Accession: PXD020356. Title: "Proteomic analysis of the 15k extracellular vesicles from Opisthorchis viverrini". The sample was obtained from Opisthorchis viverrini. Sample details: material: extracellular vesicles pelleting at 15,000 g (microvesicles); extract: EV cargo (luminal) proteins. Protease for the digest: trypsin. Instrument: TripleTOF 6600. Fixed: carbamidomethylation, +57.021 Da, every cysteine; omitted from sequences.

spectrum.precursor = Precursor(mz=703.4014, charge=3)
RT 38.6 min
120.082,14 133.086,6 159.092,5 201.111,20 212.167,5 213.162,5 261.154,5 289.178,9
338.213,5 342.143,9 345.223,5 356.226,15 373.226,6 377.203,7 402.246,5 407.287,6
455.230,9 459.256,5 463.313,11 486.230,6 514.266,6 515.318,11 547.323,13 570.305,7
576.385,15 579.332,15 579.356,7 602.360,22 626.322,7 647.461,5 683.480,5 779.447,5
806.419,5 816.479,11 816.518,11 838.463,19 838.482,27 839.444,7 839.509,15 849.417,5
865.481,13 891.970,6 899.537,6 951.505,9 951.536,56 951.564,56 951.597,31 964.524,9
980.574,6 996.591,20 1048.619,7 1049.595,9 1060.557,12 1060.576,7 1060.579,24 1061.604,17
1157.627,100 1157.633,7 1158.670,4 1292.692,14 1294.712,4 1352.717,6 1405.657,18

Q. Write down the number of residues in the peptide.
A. A total of 19 residues.

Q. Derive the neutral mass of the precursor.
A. It comes to 2107.182 Da, via (m/z − 1.00728) × 3.

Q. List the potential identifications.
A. VILHLFDIPPM[+15.9949]LTSLGGLR
Certainty: 0.99

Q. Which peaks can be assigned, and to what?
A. Imm-F 120.082, b2 213.162, y3 345.223, y4 402.246, IPPM[+15.9949] internal 455.230, y11-H2O++ 570.305, b5 576.385, y6 602.360, y8 816.479, b7 838.482, y16++ 891.970, b8 951.564, b9 1048.619, y10 1060.579, y11 1157.633, b11 1292.692

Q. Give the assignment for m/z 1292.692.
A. The peak at m/z 1292.692 belongs to b11, i.e. the first 11 residues (VILHLFDIPPM), charge 1+.